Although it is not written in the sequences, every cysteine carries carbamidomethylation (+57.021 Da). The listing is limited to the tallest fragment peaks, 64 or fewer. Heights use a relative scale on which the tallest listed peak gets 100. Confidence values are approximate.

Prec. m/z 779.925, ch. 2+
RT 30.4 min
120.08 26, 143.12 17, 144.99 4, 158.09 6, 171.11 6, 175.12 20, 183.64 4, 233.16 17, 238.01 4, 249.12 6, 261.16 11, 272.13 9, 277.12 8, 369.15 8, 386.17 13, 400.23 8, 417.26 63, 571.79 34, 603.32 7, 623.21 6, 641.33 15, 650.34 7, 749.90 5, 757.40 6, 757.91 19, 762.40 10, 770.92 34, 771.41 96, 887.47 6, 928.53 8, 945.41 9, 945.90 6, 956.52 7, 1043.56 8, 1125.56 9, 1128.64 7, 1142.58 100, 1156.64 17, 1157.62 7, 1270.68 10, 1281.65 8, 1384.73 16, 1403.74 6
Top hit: FLRPGTGNISINNR - high
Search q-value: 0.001 | Order taken from the database: F1-L2, P4-I9
Fragment assignments: 175.12 (y1), 603.32 (y5), 1142.58 (y11), 571.79 (y11^2), 261.16 (b2), 417.26 (b3), 956.52 (b9), 1043.56 (b10), 1156.64 (b11), 1270.68 (b12), 1384.73 (b13), 158.09 (y1-NH3), 272.13 (y2-NH3), 386.17 (y3-NH3), 1125.56 (y11-NH3), 1281.65 (y12-NH3), 641.33 (y12-NH3^2), 400.23 (b3-NH3), 233.16 (a2), 928.53 (a9), 1128.64 (a11), 770.92 (parent-H2O^2), 771.41 (parent-NH3^2), 120.08 (imm(F))

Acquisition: Proteins were digested with trypsin. Instrument: Orbitrap Exploris 480; fragmentation: HCD.